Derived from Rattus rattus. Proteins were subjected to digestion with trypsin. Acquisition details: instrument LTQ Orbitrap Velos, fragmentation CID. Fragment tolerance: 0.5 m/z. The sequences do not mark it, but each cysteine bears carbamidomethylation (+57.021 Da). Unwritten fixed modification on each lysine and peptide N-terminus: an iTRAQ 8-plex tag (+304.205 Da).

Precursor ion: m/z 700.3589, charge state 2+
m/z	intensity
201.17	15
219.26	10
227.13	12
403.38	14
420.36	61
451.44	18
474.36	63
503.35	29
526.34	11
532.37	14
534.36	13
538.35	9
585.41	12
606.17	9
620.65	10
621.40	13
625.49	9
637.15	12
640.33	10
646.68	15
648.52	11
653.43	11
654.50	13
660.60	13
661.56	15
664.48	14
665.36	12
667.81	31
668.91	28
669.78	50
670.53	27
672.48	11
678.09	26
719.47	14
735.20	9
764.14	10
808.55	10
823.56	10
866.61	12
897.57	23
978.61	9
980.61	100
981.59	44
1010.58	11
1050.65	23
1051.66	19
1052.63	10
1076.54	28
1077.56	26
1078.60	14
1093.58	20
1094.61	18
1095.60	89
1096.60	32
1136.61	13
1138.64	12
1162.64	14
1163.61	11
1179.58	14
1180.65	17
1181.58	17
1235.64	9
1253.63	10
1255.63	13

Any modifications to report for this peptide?
Modifications to report: none.

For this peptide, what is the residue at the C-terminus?
R, that is, arginine.

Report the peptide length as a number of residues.
10 residues in total.

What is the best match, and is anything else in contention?
DGGFSELQSR, 99%

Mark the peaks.
  503.35 y4
  719.47 y6 +SE
  866.61 y7 +F
  980.61 y9 +GG
  420.36 b1 +D
  534.36 b3 +GG
  897.57 b6 +FSE
  1010.58 b7 +L
  1138.64 b8 +Q
  653.43 a4
  981.59 y9 13C

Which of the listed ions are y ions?
y4, y6, y7 and y9.

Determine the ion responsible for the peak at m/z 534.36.
That's b3 at m/z 534.36, in other words the first 3 residues (DGG), charge 1+.

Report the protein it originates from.
MDM2 binding protein (Mtbp, A0A8I5Y8Y0, Rattus norvegicus), residues 693 to 702.

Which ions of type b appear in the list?
b1, b3, b6, b7 and b8.